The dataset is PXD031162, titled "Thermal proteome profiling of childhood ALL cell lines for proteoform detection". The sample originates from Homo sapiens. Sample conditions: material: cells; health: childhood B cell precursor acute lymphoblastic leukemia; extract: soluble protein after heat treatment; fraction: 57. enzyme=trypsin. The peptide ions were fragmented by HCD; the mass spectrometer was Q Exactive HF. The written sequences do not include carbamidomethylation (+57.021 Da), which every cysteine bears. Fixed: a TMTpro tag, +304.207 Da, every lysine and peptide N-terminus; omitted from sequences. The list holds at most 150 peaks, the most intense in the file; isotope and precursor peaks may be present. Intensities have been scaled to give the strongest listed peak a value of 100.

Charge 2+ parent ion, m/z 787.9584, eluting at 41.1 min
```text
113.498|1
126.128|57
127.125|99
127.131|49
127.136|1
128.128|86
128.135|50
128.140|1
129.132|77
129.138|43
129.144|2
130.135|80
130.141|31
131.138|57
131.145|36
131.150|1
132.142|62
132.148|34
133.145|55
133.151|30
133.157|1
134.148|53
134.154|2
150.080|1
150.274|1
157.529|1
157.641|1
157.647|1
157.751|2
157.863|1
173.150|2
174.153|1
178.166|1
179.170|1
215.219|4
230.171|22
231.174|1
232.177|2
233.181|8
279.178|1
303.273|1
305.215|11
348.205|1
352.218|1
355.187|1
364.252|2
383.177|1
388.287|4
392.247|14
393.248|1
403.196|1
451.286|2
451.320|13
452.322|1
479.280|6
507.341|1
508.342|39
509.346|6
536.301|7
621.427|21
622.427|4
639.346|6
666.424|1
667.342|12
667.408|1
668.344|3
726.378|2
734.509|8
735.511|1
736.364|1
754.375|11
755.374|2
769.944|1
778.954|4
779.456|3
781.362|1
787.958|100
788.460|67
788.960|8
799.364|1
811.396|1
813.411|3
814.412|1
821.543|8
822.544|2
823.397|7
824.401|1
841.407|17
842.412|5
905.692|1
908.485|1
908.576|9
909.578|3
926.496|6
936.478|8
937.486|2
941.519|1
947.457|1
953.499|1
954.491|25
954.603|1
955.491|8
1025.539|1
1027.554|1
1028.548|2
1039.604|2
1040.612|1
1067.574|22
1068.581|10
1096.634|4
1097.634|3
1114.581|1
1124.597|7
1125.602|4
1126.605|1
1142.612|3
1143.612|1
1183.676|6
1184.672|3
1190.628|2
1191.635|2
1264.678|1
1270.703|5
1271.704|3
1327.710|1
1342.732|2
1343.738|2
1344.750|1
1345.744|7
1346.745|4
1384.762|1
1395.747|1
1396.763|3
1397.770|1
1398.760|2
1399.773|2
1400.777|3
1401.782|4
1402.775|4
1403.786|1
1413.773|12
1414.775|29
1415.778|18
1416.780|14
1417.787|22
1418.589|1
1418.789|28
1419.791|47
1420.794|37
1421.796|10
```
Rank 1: SSGMSSLLGK
How sure: almost certain
Elemental formula: C55[13C]14H121N13[15N]4O21S; Precursor error: +1.8 ppm; Bond coverage: 9 of 9; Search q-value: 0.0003; From protein: Craniofacial development protein 1 (CFDP1, Q9UEE9); Protein positions: 221-230; Species: Homo sapiens
Annotated peaks: 787.958 -> p++, 127.125 -> reporter ion, 128.128 -> reporter ion, 130.135 -> reporter ion, 129.132 -> reporter ion, 788.460 -> p++ isotope, 132.142 -> reporter ion, 126.128 -> reporter ion, 131.138 -> reporter ion, 133.145 -> reporter ion, 134.148 -> reporter ion, 128.135 -> reporter ion, 127.131 -> reporter ion, 129.138 -> reporter ion, 508.342 -> y2, 131.145 -> reporter ion, 132.148 -> reporter ion, 130.141 -> reporter ion, 133.151 -> reporter ion, 954.491 -> b7, 1067.574 -> b8, 621.427 -> y3, 841.407 -> b6, 392.247 -> b1, 451.320 -> y1, 667.342 -> b4, 754.375 -> b5, 305.215 -> tag ion, 1068.581 -> b8 isotope, 908.576 -> y6, 821.543 -> y5, 955.491 -> b7 isotope, 788.960 -> p++ 2nd isotope, 734.509 -> y4, 936.478 -> b7-H2O, 536.301 -> b3, 823.397 -> b6-H2O, 1124.597 -> b9, 639.346 -> a4, 509.346 -> y2 isotope, 479.280 -> b2, 1183.676 -> y9, 926.496 -> a7, 842.412 -> b6 isotope, 778.954 -> p-H2O++, 622.427 -> y3 isotope, 1096.634 -> y8, 1125.602 -> b9 isotope, 813.411 -> a6, 909.578 -> y6 isotope, 1097.634 -> y8 isotope, 668.344 -> b4 isotope, 779.456 -> p-H2O++ isotope, 1184.672 -> y9 isotope, 937.486 -> b7-H2O isotope, 364.252 -> a1, 726.378 -> a5, 755.374 -> b5 isotope, 822.544 -> y5 isotope, 129.144 -> reporter ion, 451.286 -> a2, 134.154 -> reporter ion, 393.248 -> b1 isotope, 128.140 -> reporter ion, 736.364 -> b5-H2O, 824.401 -> b6-H2O isotope, 1126.605 -> b9 2nd isotope, 133.157 -> reporter ion, 735.511 -> y4 isotope, 131.150 -> reporter ion, 127.136 -> reporter ion, 452.322 -> y1 isotope, 814.412 -> a6 isotope